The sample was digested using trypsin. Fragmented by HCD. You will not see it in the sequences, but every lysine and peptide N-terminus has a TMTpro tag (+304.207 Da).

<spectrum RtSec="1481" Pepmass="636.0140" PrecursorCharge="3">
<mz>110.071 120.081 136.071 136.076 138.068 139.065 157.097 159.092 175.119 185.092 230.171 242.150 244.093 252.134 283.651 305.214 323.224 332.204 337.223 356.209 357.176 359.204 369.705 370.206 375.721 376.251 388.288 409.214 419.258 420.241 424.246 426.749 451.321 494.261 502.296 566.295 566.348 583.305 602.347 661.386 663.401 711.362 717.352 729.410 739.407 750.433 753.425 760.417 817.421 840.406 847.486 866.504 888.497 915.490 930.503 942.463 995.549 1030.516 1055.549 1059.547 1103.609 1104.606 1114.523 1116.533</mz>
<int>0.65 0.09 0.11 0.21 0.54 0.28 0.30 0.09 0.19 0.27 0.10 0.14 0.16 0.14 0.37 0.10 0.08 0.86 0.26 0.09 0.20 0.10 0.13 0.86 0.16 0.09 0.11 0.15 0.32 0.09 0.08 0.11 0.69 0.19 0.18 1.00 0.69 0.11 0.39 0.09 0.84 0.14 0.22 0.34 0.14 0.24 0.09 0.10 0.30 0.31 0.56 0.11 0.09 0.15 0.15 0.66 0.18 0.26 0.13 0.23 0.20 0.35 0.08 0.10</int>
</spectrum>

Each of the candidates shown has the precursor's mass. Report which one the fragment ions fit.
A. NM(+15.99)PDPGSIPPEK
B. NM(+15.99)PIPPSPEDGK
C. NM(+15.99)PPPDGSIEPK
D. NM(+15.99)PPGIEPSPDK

D

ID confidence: 0.98
Labelled peaks: 566.30 [b(2)] | 332.20 [y(3)(2+)] | 663.40 [y(3)] | 566.35 [y(2)] | 451.32 [y(1)] | 847.49 [y(5)] | 419.26 [b(1)] | 817.42 [b(5)] | 750.43 [y(4)] | 1059.55 [b(7)] | 494.26 [int(PPGIE)] | 502.30 [b(2)-CH4SO] | 995.55 [b(7)-CH4SO] | 375.72 [y(4)(2+)] | 930.50 [b(6)] | 252.13 [int(PPG)] | 866.50 [b(6)-CH4SO] | 305.21 [cleaved tag] | 753.43 [b(5)-CH4SO] | 424.25 [y(5)(2+)]